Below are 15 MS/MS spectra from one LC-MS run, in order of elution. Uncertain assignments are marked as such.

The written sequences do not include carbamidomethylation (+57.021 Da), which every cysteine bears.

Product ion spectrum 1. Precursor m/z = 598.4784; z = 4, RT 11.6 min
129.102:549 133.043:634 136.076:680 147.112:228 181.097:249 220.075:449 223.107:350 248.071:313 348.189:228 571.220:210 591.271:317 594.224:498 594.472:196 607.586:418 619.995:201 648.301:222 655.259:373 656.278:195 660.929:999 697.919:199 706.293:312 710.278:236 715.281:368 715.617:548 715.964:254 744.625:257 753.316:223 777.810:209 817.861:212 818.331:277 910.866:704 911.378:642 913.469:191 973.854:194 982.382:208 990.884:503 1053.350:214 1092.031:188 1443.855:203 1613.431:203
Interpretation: CSYCGEEGHSKETCDNESNK
Est. probability: 0.90
Alternatives: none found
Fragment ions: y1-H2O = 129.102, a1 = 133.043, immonium Y = 136.076, y1 = 147.112, a2 = 220.075, b2 = 248.071, y3 = 348.189, y5 = 591.271, p-NH3 4+ = 594.224, p-NH3 4+ iso1 = 594.472, y16 3+ = 607.586, y11 2+ = 656.278, y17 3+ = 660.929, y6 = 706.293, y18 3+ = 715.281, y18 3+ iso1 = 715.617, y13 2+ = 753.316, y16 2+ = 910.866, y17-NH3 2+ = 982.382, y17 2+ = 990.884

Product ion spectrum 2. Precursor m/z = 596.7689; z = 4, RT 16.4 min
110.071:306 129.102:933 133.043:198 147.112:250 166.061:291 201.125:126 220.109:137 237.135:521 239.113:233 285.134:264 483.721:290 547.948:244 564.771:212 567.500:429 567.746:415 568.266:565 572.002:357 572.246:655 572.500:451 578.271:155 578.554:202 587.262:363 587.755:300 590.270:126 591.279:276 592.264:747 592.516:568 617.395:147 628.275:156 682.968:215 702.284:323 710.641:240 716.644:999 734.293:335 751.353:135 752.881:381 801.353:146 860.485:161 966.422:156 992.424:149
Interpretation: VHTGERPVECSECSKSFSCK
Est. probability: 0.60
Alternatives: other, probability 0.40
Fragment ions: immonium H = 110.071, y1-H2O = 129.102, immonium C(cam) = 133.043, y1 = 147.112, b2 = 237.135, y19 4+ = 572.002, p-H2O 4+ = 592.264, p-NH3 4+ = 592.516, y5 = 628.275, y17 3+ = 682.968, y18 3+ = 716.644

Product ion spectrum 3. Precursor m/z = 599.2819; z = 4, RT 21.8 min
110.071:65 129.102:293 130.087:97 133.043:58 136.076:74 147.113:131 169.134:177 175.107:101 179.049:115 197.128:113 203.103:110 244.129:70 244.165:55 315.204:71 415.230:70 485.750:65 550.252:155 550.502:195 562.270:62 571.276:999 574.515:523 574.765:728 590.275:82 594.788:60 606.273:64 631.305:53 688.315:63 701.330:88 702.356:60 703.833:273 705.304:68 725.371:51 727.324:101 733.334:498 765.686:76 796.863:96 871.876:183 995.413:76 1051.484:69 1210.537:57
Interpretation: VPPTEKPHVCSECGKAFCYK
Est. probability: 0.90
Alternatives: none found
Fragment ions: immonium H = 110.071, y1-H2O = 129.102, y1-NH3 = 130.087, immonium C(cam) = 133.043, immonium Y = 136.076, y1 = 147.113, a2 = 169.134, b2 = 197.128, y18 4+ = 550.252, y18 4+ iso1 = 550.502, y19 4+ = 574.515, y19 4+ iso1 = 574.765, y5 = 688.315, y18 3+ = 733.334, y19 3+ = 765.686, y14 2+ = 871.876

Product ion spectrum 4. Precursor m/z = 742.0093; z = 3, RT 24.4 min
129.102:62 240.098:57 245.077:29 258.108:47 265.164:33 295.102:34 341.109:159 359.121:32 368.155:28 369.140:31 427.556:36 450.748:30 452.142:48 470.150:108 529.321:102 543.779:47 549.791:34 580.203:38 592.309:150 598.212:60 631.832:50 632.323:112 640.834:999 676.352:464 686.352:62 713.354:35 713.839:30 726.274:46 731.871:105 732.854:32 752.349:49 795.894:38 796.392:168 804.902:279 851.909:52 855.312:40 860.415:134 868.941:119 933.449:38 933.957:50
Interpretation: EGGDEQQEAPPGEELEPRTR
Est. probability: 0.90
Alternatives: none found
Fragment ions: int(EQ-H2O) = 240.098, int(DE) = 245.077, int(EQ) = 258.108, y4 2+ = 265.164, b4-H2O = 341.109, b4 = 359.121, y7 2+ = 450.748, b5-H2O = 470.150, y4 = 529.321, y9 2+ = 543.779, y10 2+ = 592.309, b6-H2O = 598.212, y11-H2O 2+ = 631.832, y11-NH3 2+ = 632.323, y11 2+ = 640.834, y12 2+ = 676.352, b7-H2O = 726.274, y13-H2O 2+ = 731.871, y14-H2O 2+ = 795.894, y14-NH3 2+ = 796.392, y14 2+ = 804.902, b8-H2O = 855.312, y15-NH3 2+ = 860.415, y16 2+ = 933.449, y16 2+ iso1 = 933.957

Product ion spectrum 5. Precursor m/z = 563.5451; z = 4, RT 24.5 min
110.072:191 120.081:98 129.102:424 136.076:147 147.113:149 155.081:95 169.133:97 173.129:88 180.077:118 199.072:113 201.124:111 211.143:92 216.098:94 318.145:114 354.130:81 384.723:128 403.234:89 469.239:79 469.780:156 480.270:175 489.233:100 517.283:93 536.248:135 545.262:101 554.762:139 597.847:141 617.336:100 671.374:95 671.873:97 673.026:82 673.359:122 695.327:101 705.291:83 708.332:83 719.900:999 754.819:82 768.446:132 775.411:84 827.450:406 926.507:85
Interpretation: DTQGPVSQPFQQPEKPGRVR
Est. probability: 0.90
Alternatives: none found
Fragment ions: immonium F = 120.081, int(GP) = 155.081, b2-H2O = 199.072, int(SQ) = 216.098, y8 2+ = 469.780, y12 3+ = 480.270, y16 3+ = 617.336, y11 2+ = 671.374, y11 2+ iso1 = 671.873, y12 2+ = 719.900, y13-NH3 2+ = 775.411, y14 2+ = 827.450

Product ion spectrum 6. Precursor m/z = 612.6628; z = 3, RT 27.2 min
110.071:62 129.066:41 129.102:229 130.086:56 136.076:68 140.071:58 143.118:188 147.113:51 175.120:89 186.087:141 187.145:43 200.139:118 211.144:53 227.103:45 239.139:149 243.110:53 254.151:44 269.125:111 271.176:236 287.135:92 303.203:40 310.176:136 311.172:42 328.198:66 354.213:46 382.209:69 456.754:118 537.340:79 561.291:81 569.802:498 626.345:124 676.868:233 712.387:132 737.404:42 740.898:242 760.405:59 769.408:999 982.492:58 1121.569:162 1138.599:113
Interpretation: AGGIGGATIPESAPRAGPTR
Est. probability: 0.99
Alternatives: none found
Fragment ions: b2 = 129.066, y1 = 175.120, b3 = 186.087, int(IP) = 211.144, int(PE) = 227.103, int(GGAT) = 287.135, y9 2+ = 456.754, y11-NH3 2+ = 561.291, y11 2+ = 569.802, y12 2+ = 626.345, y13 2+ = 676.868, y14 2+ = 712.387, y7-NH3 = 737.404, y15 2+ = 740.898, y16-H2O 2+ = 760.405, y16 2+ = 769.408, y11-NH3 = 1121.569, y11 = 1138.599

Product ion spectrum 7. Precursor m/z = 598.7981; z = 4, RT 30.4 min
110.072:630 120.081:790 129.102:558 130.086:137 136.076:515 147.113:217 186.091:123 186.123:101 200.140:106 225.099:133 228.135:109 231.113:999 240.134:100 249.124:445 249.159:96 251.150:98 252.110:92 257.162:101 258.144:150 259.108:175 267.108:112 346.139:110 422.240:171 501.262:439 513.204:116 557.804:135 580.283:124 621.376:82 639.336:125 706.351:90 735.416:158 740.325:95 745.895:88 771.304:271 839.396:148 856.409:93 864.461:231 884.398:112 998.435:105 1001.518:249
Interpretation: EFSSSHNINVYIHENAKFQK
Est. probability: 0.90
Alternatives: none found
Fragment ions: immonium H = 110.072, immonium F = 120.081, y1-H2O = 129.102, y1-NH3 = 130.086, immonium Y = 136.076, y1 = 147.113, int(AK) = 200.140, int(SH) = 225.099, int(NI) = 228.135, a2 = 249.124, int(IH) = 251.150, int(HN) = 252.110, y2-H2O = 257.162, y2-NH3 = 258.144, b2-H2O = 259.108, int(HE) = 267.108, b3-H2O = 346.139, y3 = 422.240, y8 2+ = 501.262, y9 2+ = 557.804, y5 = 621.376, y10 2+ = 639.336, y6 = 735.416, y12 2+ = 745.895, b7-H2O = 771.304, y7 = 864.461, b8-H2O = 884.398, b9-H2O = 998.435, y8 = 1001.518

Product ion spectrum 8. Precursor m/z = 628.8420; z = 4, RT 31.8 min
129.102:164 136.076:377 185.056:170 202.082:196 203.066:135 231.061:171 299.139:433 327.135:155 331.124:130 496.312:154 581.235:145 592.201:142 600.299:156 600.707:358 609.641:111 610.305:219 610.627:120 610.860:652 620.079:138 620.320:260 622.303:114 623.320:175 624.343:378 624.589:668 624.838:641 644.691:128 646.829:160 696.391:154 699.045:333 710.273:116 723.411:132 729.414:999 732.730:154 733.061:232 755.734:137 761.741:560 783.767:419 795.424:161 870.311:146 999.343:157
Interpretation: YYVERPIFSHPVLQERLHTK
Est. probability: 0.90
Alternatives: none found
Fragment ions: y1-H2O = 129.102, immonium Y = 136.076, a2 = 299.139, b2 = 327.135, y10 2+ = 610.860, b15 3+ = 620.320, p-H2O 4+ = 624.343, p-NH3 4+ = 624.589, p-NH3 4+ iso1 = 624.838, b10 2+ = 646.829, y17 3+ = 696.391, y18 3+ = 729.414, b18 3+ = 755.734, y19 3+ = 783.767

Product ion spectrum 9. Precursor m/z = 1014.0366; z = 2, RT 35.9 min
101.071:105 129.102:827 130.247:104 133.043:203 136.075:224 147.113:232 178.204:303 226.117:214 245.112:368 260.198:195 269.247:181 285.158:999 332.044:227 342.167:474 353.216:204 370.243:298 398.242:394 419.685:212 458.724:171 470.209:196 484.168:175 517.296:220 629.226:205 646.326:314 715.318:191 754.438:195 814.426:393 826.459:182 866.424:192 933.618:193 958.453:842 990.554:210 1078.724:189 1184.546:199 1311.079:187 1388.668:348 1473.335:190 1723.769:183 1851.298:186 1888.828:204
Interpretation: VGQIIKDIDSGSPAEEAGLK
Est. probability: 0.90
Alternatives: none found
Fragment ions: immonium Q = 101.071, a2 = 129.102, y1 = 147.113, y2 = 260.198, b3 = 285.158, y4-H2O = 370.243, b4 = 398.242, y5 = 517.296, b7 = 754.438, y8 = 814.426, y14 = 1388.668

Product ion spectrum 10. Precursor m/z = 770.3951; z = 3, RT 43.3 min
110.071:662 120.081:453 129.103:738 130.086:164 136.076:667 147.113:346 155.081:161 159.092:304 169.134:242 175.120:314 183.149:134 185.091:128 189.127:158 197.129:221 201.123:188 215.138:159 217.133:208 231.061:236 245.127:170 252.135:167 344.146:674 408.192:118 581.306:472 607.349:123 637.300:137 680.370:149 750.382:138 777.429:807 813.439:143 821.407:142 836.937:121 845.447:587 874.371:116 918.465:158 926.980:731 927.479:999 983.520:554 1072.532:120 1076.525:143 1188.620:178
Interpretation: DDILYFSIRNGTHPVFTASR
Est. probability: 0.90
Alternatives: none found
Fragment ions: immonium H = 110.071, immonium F = 120.081, immonium Y = 136.076, int(PV-CO) = 169.134, y1 = 175.120, int(PV) = 197.129, int(SI) = 201.123, b2 = 231.061, y2-NH3 = 245.127, b3 = 344.146, y5 = 581.306, y6 = 680.370, y7 = 777.429, y15-NH3 2+ = 836.937, y15 2+ = 845.447, y16-NH3 2+ = 918.465, y16 2+ = 926.980, y16 2+ iso1 = 927.479, y17 2+ = 983.520

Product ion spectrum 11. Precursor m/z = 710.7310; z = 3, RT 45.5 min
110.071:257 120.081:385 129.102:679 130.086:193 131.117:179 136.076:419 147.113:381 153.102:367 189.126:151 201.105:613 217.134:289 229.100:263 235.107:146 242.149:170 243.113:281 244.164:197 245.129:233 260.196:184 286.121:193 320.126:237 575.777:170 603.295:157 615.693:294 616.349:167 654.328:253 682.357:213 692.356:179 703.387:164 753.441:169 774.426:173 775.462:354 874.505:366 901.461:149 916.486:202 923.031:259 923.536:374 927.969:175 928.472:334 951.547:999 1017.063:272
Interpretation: PMGPPTPLGRPYLPEGPLIK
Est. probability: 0.90
Alternatives: none found
Fragment ions: y1-H2O = 129.102, y1-NH3 = 130.086, immonium Y = 136.076, y1 = 147.113, a2 = 201.105, b2 = 229.100, y2 = 260.196, b3 = 286.121, y17 3+ = 615.693, y7 = 753.441, y14 2+ = 775.462, y16 2+ = 874.505, y17 2+ = 923.031, y17 2+ iso1 = 923.536, y18 2+ = 951.547, y19 2+ = 1017.063

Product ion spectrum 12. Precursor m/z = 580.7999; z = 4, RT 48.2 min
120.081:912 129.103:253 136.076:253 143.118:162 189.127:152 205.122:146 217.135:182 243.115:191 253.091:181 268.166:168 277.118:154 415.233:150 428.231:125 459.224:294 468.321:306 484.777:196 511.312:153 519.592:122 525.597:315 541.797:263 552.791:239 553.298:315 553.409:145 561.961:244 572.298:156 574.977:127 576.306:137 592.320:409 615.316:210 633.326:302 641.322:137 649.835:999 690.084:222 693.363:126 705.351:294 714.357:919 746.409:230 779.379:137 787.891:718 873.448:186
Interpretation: EAYLVGLFEDTNLCAIHAKR
Est. probability: 0.99
Alternatives: none found
Fragment ions: immonium F = 120.081, immonium Y = 136.076, int(FE) = 277.118, y7 2+ = 428.231, b4-H2O = 459.224, y8 2+ = 484.777, y4 = 511.312, y13 3+ = 525.597, y9 2+ = 541.797, b5 = 576.306, y10 2+ = 592.320, y16 3+ = 615.316, b6 = 633.326, y11-NH3 2+ = 641.322, y11 2+ = 649.835, y12-H2O 2+ = 705.351, y12 2+ = 714.357, b7 = 746.409, y13-NH3 2+ = 779.379, y13 2+ = 787.891

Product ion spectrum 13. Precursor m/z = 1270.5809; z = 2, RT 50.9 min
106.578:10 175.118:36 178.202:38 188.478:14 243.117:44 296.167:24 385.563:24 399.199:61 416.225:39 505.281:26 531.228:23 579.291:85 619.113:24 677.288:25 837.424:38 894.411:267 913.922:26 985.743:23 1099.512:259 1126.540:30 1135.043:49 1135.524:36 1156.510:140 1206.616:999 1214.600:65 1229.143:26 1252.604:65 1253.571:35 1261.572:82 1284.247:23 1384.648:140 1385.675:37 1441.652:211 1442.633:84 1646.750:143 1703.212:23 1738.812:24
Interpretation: FLRQYEFDGLDFDWEYPGSR
Est. probability: 0.90
Alternatives: none found
Fragment ions: y1 = 175.118, y4-NH3 = 399.199, y4 = 416.225, y5 = 579.291, b6 = 837.424, y7 = 894.411, b8 = 1099.512, y9 = 1156.510, b10-NH3 = 1252.604, p-H2O 2+ = 1261.572, b11 = 1384.648, y12 = 1441.652, b13 = 1646.750

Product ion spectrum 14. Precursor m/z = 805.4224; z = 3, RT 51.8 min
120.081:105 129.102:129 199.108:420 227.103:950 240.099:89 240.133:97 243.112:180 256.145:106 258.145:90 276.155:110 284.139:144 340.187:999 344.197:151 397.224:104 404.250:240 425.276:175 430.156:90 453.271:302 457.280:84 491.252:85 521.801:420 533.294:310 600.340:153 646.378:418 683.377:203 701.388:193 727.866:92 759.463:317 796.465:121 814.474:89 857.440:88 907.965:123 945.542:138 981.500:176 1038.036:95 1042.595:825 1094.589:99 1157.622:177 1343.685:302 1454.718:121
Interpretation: PELIFTLEQGEDPWLLEKEK
Est. probability: 0.99
Alternatives: none found
Fragment ions: immonium F = 120.081, y1-H2O = 129.102, a2 = 199.108, b2 = 227.103, int(PW-CO) = 256.145, y2-H2O = 258.145, y2 = 276.155, int(PW) = 284.139, b3 = 340.187, int(PWL) = 397.224, y3 = 404.250, a4 = 425.276, int(QGED) = 430.156, b4 = 453.271, int(FTLE) = 491.252, y8 2+ = 521.801, y4 = 533.294, b5 = 600.340, y5 = 646.378, b6-H2O = 683.377, b6 = 701.388, y12-NH3 2+ = 727.866, y6 = 759.463, b7-H2O = 796.465, b7 = 814.474, y14 2+ = 857.440, y15 2+ = 907.965, y7 = 945.542, y16 2+ = 981.500, y17 2+ = 1038.036, y8 = 1042.595, y18 2+ = 1094.589, y9 = 1157.622, y11 = 1343.685, y12-NH3 = 1454.718

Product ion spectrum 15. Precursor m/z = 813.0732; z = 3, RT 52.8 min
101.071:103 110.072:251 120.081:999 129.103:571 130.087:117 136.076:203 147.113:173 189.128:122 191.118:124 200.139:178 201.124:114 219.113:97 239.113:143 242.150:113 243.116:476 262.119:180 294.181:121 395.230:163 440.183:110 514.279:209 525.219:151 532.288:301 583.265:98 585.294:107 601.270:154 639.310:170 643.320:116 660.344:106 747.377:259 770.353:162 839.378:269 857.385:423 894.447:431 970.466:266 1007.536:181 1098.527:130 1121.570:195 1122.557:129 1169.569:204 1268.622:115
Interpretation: KAFYEMSLQAFNIFSQHTFK
Est. probability: 0.99
Alternatives: none found
Fragment ions: immonium Q = 101.071, immonium H = 110.072, immonium F = 120.081, y1-H2O = 129.103, y1-NH3 = 130.087, immonium Y = 136.076, y1 = 147.113, int(AF-CO) = 191.118, b2 = 200.139, int(SL) = 201.124, int(AF) = 219.113, int(HT) = 239.113, int(LQ) = 242.150, int(FN) = 262.119, y2 = 294.181, y3 = 395.230, int(FYE) = 440.183, y4-H2O = 514.279, y4 = 532.288, b10 2+ = 585.294, b5 = 639.310, y5-NH3 = 643.320, y5 = 660.344, y6 = 747.377, b6 = 770.353, b7-H2O = 839.378, b7 = 857.385, y7 = 894.447, b8 = 970.466, y8 = 1007.536, b9 = 1098.527, y9 = 1121.570, b10 = 1169.569

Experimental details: Sample conditions: run type: standard. The data were collected using HCD fragmentation. The peptides are synthetic standards.